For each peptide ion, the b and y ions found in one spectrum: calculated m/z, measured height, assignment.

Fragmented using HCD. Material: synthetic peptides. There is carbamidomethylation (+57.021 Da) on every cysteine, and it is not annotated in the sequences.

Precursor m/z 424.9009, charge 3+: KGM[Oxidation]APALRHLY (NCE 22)
182.081 <304>(y(1)) 186.124 <6>(b(2)) 251.128 <26>(b(5)++) 294.666 <5>(y(4)++) 295.165 <179>(y(2))
333.159 <10>(b(3)) 351.208 <11>(y(5)++) 404.196 <37>(b(4)) 421.239 <53>(b(8)++) 432.224 <21>(y(3))
435.253 <72>(y(7)++) 470.772 <49>(y(8)++) 489.769 <999>(b(9)++) 544.289 <39>(y(9)++) 546.311 <679>(b(10)++)
572.286 <39>(b(6)) 572.800 <430>(y(10)++) 588.325 <57>(y(4)) 701.409 <45>(y(5)) 772.446 <23>(y(6))
841.471 <7>(b(8)) 869.499 <33>(y(7)) 940.536 <10>(y(8))

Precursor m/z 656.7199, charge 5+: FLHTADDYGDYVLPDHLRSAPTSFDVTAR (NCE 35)
175.119 <192>(y(1)) 246.156 <66>(y(2)) 261.160 <45>(b(2)) 343.169 <35>(b(6)++) 347.204 <334>(y(3))
354.687 <44>(y(6)++) 398.219 <306>(b(3)) 400.682 <94>(b(7)++) 446.272 <484>(y(4)) 474.256 <23>(y(13)+++)
482.214 <20>(b(8)++) 497.254 <44>(y(9)++) 499.266 <114>(b(4)) 519.943 <22>(y(14)+++) 558.285 <36>(y(15)+++)
561.299 <436>(y(5)) 568.238 <36>(b(10)++) 570.303 <76>(b(5)) 576.288 <16>(y(11)++) 590.636 <229>(y(16)+++)
628.331 <140>(y(17)+++) 654.339 <58>(y(12)++) 685.330 <91>(b(6)) 708.367 <133>(y(6)) 710.881 <53>(y(13)++)
779.410 <471>(y(14)++) 795.400 <106>(y(7)) 800.357 <440>(b(7)) 836.924 <130>(y(15)++) 885.450 <999>(y(16)++)
896.447 <50>(y(8)) 941.992 <245>(y(17)++) 963.421 <28>(b(8)) 991.526 <84>(y(18)++) 993.500 <85>(y(9))
1020.442 <26>(b(9)) 1135.469 <86>(b(10)) 1151.569 <26>(y(11)) 1298.532 <43>(b(11)) 1397.601 <18>(b(12))

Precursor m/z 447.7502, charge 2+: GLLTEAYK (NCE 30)
147.113 <189>(y(1)) 171.113 <346>(b(2)) 284.197 <42>(b(3)) 310.176 <190>(y(2)) 362.697 <46>(y(6)++)
381.213 <178>(y(3)) 510.256 <204>(y(4)) 611.304 <790>(y(5)) 724.388 <999>(y(6))